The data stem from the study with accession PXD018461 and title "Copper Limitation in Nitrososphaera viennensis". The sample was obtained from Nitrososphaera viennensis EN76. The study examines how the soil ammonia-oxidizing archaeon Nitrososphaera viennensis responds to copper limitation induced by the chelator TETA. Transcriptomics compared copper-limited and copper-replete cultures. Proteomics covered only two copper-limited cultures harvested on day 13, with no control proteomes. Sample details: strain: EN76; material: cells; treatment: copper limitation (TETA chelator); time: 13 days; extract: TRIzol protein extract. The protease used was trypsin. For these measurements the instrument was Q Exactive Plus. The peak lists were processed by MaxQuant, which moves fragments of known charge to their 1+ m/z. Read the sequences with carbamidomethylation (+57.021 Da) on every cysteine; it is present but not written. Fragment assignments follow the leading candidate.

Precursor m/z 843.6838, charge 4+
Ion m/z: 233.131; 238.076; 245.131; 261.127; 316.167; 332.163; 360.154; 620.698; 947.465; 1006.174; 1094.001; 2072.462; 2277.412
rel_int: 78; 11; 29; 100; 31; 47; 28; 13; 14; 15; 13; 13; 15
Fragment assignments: 947.465: y8, 261.127: b2, 332.163: b3, 233.131: a2, 245.131: int(PF), 316.167: int(PFA), 360.154: int(DPF)
Peptide: M[+15.9949]LAVDPFADENNLILHFLINKNDILDMAR (toss-up)